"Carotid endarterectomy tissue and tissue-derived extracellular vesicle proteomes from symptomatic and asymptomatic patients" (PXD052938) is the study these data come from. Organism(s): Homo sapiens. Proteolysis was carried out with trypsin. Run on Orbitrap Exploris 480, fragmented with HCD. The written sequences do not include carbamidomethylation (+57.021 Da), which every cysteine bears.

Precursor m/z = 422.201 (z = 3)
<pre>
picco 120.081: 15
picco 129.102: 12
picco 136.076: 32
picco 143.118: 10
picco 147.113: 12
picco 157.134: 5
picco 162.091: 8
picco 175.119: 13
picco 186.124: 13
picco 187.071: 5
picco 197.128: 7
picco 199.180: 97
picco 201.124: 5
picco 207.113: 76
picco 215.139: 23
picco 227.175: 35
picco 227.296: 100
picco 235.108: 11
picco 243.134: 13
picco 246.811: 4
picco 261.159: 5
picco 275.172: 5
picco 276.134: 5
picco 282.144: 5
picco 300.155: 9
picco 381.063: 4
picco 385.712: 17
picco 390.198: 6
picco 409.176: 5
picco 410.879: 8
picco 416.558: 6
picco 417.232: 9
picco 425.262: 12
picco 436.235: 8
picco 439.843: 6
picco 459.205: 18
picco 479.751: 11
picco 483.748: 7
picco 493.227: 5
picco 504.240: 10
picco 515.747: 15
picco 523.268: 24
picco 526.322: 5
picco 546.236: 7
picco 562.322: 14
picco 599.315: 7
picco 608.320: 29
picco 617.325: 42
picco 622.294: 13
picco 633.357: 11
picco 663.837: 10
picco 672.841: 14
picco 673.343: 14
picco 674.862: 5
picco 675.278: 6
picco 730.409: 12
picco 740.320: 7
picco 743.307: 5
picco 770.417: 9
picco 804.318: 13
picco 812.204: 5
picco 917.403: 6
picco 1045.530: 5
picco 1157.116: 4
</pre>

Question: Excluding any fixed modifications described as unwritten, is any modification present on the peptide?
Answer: Yes. Modification entry: oxidation on M8.

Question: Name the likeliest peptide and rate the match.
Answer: SFILEEHM(ox)DK
Reliability: 0.99

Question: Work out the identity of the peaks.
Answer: 147.113 [y1], 409.176 [y3], 546.236 [y4], 675.278 [y5], 804.318 [y6], 917.403 [y7], 459.205 [y7++], 515.747 [y8++], 235.108 [b2], 129.102 [y1-H2O], 740.320 [y6-CH4SO], 483.748 [y8-CH4SO++], 493.227 [b8-H2O++], 207.113 [a2], 120.081 [immonium F]